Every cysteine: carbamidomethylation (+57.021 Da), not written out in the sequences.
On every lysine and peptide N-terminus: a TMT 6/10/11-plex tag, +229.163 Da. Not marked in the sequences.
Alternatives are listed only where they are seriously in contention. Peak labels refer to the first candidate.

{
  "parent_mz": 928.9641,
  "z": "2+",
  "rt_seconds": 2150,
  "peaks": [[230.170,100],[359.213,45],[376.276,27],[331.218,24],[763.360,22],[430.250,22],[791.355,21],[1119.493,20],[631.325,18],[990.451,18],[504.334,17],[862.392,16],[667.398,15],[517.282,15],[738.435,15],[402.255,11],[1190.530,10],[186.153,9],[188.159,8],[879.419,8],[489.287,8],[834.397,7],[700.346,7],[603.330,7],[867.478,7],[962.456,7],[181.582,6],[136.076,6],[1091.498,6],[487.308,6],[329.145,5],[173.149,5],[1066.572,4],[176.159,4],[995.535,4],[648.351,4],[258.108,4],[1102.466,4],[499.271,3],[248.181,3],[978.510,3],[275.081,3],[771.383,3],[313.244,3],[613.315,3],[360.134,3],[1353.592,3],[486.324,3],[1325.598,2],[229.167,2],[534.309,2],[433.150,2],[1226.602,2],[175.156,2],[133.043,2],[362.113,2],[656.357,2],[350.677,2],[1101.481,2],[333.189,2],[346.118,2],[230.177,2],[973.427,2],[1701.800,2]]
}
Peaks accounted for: 230.170 (intact tag), 359.213 (b(1)), 376.276 (y(1)), 331.218 (a(1)), 763.360 (a(5)), 430.250 (b(2)), 791.355 (b(5)), 1119.493 (b(8)), 631.325 (b(4)), 990.451 (b(7)), 504.334 (y(2)), 862.392 (b(6)), 667.398 (y(3)), 517.282 (b(3)), 738.435 (y(4)), 402.255 (a(2)), 1190.530 (b(9)), 489.287 (a(3)), 834.397 (a(6)), 603.330 (a(4)), 867.478 (y(5)), 962.456 (a(7)), 136.076 (immonium Y), 1091.498 (a(8)), 487.308 (y(2)-NH3), 329.145 (int AQE), 1066.572 (y(7)), 995.535 (y(6)), 258.108 (int QE), 1102.466 (b(8)-NH3), 499.271 (b(3)-H2O), 978.510 (y(6)-NH3), 275.081 (int NC), 613.315 (b(4)-H2O), 360.134 (int CAQ), 1353.592 (b(10)), 486.324 (y(2)-H2O), 1325.598 (a(10)), 433.150 (int ASNC), 1226.602 (y(8)), 133.043 (immonium C(cam)), 362.113 (int SNC), 1101.481 (b(8)-H2O), 346.118 (int NCA), 973.427 (b(7)-NH3)
Likeliest peptide: EASNCAQEAYQK
Confidence: almost certain, 99%
Modifications: only the fixed ones | Calculated mass: 1855.9140 Da | Share of listed intensity explained: 87% | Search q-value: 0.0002 | Protein: 14-3-3 protein I (14-3-3I, C0H4V6) | Location: 155-166 | Order taken from the database: none

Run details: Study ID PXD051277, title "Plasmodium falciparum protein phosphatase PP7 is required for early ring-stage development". Material from Plasmodium falciparum 3D7 was analysed. Sample details: strain: 3D7 DiCre PP7-HA:loxP; material: schizonts (saponin-lysed parasite pellet); medium: RPMI 1640 with Albumax II in human erythrocytes; extract: SMOAC phosphopeptide enrichment, basic reversed-phase fractionation; tmt channels: vehicle (DMSO) vs rapamycin-induced PP7 disruption, 5 each; fraction: fraction 4. The digestion used trypsin. Fragmentation: HCD; instrument: Orbitrap Eclipse.